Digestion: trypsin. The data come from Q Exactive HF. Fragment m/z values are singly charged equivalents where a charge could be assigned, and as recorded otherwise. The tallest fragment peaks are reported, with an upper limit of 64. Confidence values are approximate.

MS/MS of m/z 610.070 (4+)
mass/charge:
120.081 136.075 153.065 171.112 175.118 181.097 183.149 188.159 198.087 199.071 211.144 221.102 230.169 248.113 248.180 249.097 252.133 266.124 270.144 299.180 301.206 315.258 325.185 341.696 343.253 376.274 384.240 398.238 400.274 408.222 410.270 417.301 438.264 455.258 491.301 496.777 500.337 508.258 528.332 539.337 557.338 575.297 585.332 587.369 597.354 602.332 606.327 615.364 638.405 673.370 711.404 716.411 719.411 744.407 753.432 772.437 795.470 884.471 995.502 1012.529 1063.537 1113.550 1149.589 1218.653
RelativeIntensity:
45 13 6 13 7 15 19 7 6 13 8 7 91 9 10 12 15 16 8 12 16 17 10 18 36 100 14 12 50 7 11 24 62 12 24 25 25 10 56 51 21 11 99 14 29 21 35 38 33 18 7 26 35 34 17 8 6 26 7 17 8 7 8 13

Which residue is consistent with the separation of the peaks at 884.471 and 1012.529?
The two peaks differ by 128.058; this matches glutamine (Q), residue mass 128.059.

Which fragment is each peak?
376.274	y1
539.337	y2
638.405	y3
753.432	y4
884.471	y5
1012.529	y6
1149.589	y7
575.297	y7^2+
343.253	b1
400.274	b2
528.332	b3
615.364	b4
744.407	b5
995.502	y6-17
597.354	b4-18
315.258	a1
500.337	a3
587.369	a4
716.411	a5
252.133	internal PTA-18
266.124	internal QH
270.144	internal PTA
120.081	immonium F
136.075	immonium Y
230.169	cleaved tag

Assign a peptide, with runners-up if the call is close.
{"(tmt)-LGQSEPTAFQHQMDVYK(tmt)": "confident, 99%"}

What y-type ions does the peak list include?
y1, y2, y3, y4, y5, y6 and y7.